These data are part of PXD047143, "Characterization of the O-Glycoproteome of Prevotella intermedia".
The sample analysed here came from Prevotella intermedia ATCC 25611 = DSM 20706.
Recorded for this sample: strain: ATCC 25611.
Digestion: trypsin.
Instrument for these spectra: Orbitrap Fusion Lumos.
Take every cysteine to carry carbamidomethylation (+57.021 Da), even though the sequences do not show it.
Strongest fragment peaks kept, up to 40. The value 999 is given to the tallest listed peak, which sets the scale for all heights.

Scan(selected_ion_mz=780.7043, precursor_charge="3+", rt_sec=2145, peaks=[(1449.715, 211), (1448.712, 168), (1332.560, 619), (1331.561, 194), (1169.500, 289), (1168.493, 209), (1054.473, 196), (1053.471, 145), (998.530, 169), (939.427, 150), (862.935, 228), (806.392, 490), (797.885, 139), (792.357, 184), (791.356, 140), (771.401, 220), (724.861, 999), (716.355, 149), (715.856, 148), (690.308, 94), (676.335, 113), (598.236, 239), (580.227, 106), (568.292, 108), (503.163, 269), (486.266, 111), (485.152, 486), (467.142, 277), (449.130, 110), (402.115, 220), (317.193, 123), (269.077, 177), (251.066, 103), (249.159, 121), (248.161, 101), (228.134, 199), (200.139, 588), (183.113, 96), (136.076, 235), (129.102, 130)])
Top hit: [Acetyl]-EDDTIIYPSEHNIGEVTHTK
Estimated confidence: fairly confident, 85%
Also possible: none
Modifications: acetylation on the N-terminus; Chemical formula: C101H154N26O38; Monoisotopic mass: 2339.0917 Da; Error: -0.3 ppm; Share of listed intensity explained: 65%; Bonds covered: 11 of 19; Neutral mass: 2339.091 Da
Peak annotations: y2 248.16, y4 486.27, y7 771.40, y9 998.53, y10 2+ 568.29, y12 2+ 676.34, y13 1448.71, y13 2+ 724.86, y14 2+ 806.39, y15 2+ 862.94, b3 402.12, b4 503.16, y1-H2O 129.10, y13-H2O 2+ 715.86, y14-NH3 2+ 797.89, b2-H2O 269.08, b4-H2O 485.15, b5-H2O 598.24, int NI-CO 200.14, int NI 228.13, imm. Y 136.08, y13-H2O 2+ 13C 716.36, y13 13C 1449.72